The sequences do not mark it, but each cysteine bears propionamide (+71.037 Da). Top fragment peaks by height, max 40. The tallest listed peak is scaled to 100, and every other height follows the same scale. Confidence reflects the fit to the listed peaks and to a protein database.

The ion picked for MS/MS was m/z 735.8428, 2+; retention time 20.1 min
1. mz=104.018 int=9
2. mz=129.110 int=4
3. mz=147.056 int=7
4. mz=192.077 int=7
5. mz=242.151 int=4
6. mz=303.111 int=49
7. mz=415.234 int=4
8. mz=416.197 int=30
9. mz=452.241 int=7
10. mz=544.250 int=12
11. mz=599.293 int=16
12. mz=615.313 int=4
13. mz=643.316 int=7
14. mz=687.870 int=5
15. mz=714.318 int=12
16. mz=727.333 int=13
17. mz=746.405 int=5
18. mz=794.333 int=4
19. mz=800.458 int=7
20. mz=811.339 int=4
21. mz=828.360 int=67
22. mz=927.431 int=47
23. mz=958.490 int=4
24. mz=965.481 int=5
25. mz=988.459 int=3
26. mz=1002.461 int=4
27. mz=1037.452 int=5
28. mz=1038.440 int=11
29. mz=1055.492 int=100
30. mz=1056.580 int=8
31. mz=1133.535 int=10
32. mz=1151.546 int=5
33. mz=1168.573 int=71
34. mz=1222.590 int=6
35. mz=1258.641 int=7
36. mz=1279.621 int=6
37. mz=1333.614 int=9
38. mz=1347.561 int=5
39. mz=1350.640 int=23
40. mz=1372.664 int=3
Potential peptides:
#1 CQIQVNDFNYR | firm, 99%
Monoisotopic mass: 1469.6721 Da | Precursor mass error: -0.7 ppm | Intensity explained: 72% | Backbone bonds with an ion: 6 of 10 | Protein match: Nebulin (NEB, A0A8C4F3W3) | Taxon: Dicentrarchus labrax | Measured neutral mass: 1469.671 Da | Order not shown by the fragments: C1-Q2, F8-R11
What each peak is: 242.151 internal QI, 303.111 b2, 416.197 b3, 544.250 b4, 599.293 y4, 643.316 b5, 714.318 y5, 727.333 precursor-NH3++, 811.339 y6-NH3, 828.360 y6, 927.431 y7, 1055.492 y8, 1151.546 y9-NH3, 1168.573 y9

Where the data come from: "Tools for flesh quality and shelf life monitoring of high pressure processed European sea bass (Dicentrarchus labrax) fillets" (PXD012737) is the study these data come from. Organism of origin: Dicentrarchus labrax. Proteolysis: trypsin. Tandem mass spectra were obtained on TripleTOF 5600.